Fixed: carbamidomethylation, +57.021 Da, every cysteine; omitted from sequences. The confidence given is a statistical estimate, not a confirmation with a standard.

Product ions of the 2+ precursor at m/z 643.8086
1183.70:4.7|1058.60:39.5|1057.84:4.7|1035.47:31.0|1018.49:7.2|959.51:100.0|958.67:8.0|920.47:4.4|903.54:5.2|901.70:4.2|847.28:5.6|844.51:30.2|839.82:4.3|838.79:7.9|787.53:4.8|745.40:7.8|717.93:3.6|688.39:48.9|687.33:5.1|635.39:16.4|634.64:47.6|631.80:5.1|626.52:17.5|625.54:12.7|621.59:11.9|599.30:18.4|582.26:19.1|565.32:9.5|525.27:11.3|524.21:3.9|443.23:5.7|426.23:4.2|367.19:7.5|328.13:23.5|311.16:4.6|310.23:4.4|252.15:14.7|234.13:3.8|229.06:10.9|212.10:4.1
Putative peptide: NNVDGVYSADPK[Label:13C(6)15N(2)] [firm, 99%]
Mass error: -0.3 ppm
Cleavages seen: 8 of 11
Source protein: Uridylate kinase (pyrH, A6QGF8)
Residues: 164-175
Assignments:
212.10  b2-NH3
229.06  b2
234.13  y2-H2O
252.15  y2
310.23  b3-H2O
311.16  b3-NH3
328.13  b3
367.19  y3
426.23  b4-NH3
443.23  b4
525.27  y5
582.26  b6-NH3
599.30  b6
634.64  prec-H2O++
688.39  y6
745.40  b7-NH3
787.53  y7
844.51  y8
903.54  b9-NH3
920.47  b9
959.51  y9
1018.49  b10-NH3
1035.47  b10
1058.60  y10

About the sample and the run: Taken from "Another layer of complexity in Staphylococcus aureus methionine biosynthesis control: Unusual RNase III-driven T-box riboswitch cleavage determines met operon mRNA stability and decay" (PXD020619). Source species: Staphylococcus aureus subsp. aureus str. Newman. Recorded for this sample: strain: Newman; material: cells; medium: chemically defined medium without methionine; treatment: methionine addition after methionine deprivation; dose: 10 mM methionine. The peptides come from proteins digested with trypsin. Fragments were measured at unit resolution, so match them within 0.5 m/z.